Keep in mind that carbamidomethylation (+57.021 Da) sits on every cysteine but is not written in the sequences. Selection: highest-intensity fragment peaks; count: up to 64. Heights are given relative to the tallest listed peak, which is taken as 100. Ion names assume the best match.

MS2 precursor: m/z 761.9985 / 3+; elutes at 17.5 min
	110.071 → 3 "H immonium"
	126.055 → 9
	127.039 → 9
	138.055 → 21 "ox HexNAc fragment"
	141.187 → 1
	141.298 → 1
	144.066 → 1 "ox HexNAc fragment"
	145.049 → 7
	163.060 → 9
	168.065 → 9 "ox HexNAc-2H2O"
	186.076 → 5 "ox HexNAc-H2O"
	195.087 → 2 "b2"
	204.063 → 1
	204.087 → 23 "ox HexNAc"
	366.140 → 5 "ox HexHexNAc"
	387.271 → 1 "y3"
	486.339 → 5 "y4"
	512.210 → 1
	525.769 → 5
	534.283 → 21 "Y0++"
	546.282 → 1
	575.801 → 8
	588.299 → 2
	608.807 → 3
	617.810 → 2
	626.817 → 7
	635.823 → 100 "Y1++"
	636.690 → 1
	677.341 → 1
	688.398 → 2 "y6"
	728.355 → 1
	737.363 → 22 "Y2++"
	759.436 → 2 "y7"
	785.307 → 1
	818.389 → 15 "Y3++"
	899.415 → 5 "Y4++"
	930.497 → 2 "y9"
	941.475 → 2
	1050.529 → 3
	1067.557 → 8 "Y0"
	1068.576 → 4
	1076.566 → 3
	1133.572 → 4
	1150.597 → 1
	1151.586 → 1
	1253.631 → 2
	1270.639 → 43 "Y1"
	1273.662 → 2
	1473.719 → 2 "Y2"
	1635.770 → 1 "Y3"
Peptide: HGN(HexNAc2Hex5)ASDVVLR (0.90)
PTMs: an N-glycan of composition HexNAc2Hex5 on N3 | Elemental formula: C90H150N18O50 | Error: -0.5 ppm | Intensity explained: 76% | Bonds covered: 6 of 9 | Species: Rattus norvegicus | Measured neutral mass: 2282.974 Da | Stretches of unproven order: S5-D6, V8-R10

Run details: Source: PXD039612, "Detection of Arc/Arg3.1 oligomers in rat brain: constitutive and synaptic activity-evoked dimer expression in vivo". The sample under study is from Rattus norvegicus. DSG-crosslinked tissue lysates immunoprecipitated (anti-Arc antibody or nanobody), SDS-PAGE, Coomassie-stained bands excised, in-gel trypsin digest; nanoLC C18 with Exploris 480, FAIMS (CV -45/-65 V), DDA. The peptides result from digestion with trypsin. Mass spectrometer Orbitrap Exploris 480, fragmentation HCD.